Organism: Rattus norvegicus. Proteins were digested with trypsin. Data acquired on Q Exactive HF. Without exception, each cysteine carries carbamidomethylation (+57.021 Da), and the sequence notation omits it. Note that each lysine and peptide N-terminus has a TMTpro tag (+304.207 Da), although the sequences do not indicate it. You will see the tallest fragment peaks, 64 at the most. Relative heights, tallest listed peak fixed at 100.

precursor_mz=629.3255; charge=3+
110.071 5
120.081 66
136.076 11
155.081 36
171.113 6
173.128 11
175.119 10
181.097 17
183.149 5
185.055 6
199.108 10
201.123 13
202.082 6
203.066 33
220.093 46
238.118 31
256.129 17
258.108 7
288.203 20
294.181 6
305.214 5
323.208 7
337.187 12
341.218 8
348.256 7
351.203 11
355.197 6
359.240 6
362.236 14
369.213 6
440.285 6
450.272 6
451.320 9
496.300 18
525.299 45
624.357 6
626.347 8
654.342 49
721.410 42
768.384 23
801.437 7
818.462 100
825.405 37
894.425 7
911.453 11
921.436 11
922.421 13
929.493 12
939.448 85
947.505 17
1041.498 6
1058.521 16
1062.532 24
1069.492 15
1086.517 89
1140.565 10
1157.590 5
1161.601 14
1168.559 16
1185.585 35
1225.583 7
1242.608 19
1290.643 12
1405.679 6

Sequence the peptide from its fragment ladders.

Since the precursor at m/z 629.3255 has charge 3+, its neutral mass is 1884.955 Da.

b-ion ladder, read starting at the N-terminus, from a single proton (1.007):
b1 362.236: +361.229 = G with the terminal +304.21
b2 525.299: +163.063 = Y
b3 654.342: +129.043 = E
b4 768.384: +114.042 = N
b5 825.405: +57.021 = G
b6 939.448: +114.043 = N
b7 1086.517: +147.069 = F
b8 1185.585: +99.068 = V
b9 1242.608: +57.023 = G
Last b ion to MH+ minus water: 625.34 = a stretch that the mass alone does not identify

Reading, N- to C-terminus: GYENGNFVG[625.34 Da] (unresolved stretches are given as masses).

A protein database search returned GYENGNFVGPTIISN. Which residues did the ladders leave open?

The gap of 625.34 is PTIISN, calculated 625.344.
The peptide's calculated mass is 1884.954 Da.

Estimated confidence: 99%
Matched peaks: y2 220.093, b1 362.236, b2 525.299, b3 654.342, b4 768.384, b5 825.405, b6 939.448, b7 1086.517, b8 1185.585, b9 1242.608, y2-H2O 202.082, y2-NH3 203.066, b6-H2O 921.436, b6-NH3 922.421, b7-NH3 1069.492, b8-NH3 1168.559, b9-NH3 1225.583, a3 626.347, a6 911.453, a7 1058.521, a8 1157.590, internal GP 155.081, internal PT-CO 171.113, internal IS-CO 173.128, internal PT-H2O 181.097, internal PT 199.108, internal IS 201.123, internal GPT-H2O 238.118, internal GPT 256.129, internal VGPT 355.197, internal GPTI 369.213, Imm-F 120.081, Imm-Y 136.076, intact tag 305.214